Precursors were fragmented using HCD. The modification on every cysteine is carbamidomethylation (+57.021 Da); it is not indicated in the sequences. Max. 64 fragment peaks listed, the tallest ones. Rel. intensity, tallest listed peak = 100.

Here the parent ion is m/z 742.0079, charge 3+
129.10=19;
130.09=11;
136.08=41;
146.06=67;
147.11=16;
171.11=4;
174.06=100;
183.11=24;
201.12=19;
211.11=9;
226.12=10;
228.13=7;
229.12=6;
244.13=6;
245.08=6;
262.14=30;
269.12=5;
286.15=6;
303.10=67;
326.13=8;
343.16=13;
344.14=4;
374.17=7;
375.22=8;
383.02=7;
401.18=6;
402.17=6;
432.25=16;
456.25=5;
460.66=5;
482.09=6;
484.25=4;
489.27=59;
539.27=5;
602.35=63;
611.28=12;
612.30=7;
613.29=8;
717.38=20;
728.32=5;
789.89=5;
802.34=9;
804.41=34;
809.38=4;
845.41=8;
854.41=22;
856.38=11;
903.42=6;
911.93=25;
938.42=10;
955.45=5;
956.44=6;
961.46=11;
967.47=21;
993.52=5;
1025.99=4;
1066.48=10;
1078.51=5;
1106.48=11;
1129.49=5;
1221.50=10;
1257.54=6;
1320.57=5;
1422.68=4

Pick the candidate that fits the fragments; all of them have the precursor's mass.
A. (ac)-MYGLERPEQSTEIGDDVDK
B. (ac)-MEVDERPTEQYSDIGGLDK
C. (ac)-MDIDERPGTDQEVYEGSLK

Option B.

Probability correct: 99%
Annotated peaks: 147.11: y1; 262.14: y2; 375.22: y3; 432.25: y4; 489.27: y5; 602.35: y6; 717.38: y7; 804.41: y8; 967.47: y9; 1422.68: y13; 789.89: y14^2; 854.41: y15^2; 911.93: y16^2; 961.46: y17^2; 1025.99: y18^2; 174.06: b1; 303.10: b2; 402.17: b3; 802.34: b6; 1129.49: b9; 1257.54: b10; 129.10: y1-H2O; 130.09: y1-NH3; 244.13: y2-H2O; 1078.51: y10-NH3; 539.27: y10-H2O^2; 845.41: y15-H2O^2; 903.42: y16-NH3^2; 146.06: a1; 374.17: a3; 171.11: internal IG; 201.12: internal EV-CO; 211.11: internal EV-H2O; 228.13: internal IGG; 229.12: internal EV; 245.08: internal DE; 286.15: internal ER; 326.13: internal EVD-H2O; 343.16: internal DIGG; 344.14: internal EVD; 401.18: internal DER; 484.25: internal ERPT; 136.08: imm. Y